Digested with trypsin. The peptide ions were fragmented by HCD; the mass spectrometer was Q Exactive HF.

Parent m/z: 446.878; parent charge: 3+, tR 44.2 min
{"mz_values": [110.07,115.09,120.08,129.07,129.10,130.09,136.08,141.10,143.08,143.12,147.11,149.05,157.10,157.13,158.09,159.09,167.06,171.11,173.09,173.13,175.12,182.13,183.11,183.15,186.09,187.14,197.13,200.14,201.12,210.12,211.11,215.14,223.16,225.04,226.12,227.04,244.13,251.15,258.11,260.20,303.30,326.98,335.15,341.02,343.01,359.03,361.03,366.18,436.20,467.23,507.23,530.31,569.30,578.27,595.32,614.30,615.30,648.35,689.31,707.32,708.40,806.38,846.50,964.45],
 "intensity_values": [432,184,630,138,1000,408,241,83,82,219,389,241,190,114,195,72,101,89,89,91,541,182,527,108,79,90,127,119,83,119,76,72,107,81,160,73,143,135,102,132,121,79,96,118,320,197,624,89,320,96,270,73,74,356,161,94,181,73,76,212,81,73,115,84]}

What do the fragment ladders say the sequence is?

The precursor's neutral mass is 1337.612 Da, given m/z 446.878 and charge 3+.

Here is the y series, read from the C-terminus and starting from water plus a proton (19.018):
y1 175.12: +156.10 = R
y2 335.15: +160.03 = C(+57.02)
y3 436.20: +101.05 = T
y4 507.23: +71.03 = A
y5 578.27: +71.04 = A
y6 707.32: +129.05 = E
y7 806.38: +99.06 = V
y9 964.45: +158.07 = tentatively A + S, or G + T, order unknown
Last y -> MH+ (whole peptide): 374.17 = a gap (residues unknown)

b ions read from the N-terminal end; the starting point is a proton (1.007):
b2 143.08: +142.07 = a mass that would fit A + A
b3 244.13: +101.05 = T

Across the two ladders, b 244.13 to the complement of y 964.45: 131.05 = M

Combined: <142.07>TM<158.07>VEAATC[+57.0215]R. These steps give only the mass of each gap.

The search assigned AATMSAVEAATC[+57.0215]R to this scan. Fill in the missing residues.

142.07: AA, 142.074 by calculation
158.07: SA, 158.069 by calculation
Calculated mass 1337.607 Da; observed 1337.612 Da.

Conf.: 0.99
Fragment ions:
- 115.09: a2
- 143.08: b2
- 158.09: y1-NH3
- 175.12: y1
- 226.12: b3-H2O
- 244.13: b3
- 335.15: y2
- 436.20: y3
- 507.23: y4
- 578.27: y5
- 614.30: b7-H2O
- 689.31: y6-H2O
- 707.32: y6
- 806.38: y7
- 964.45: y9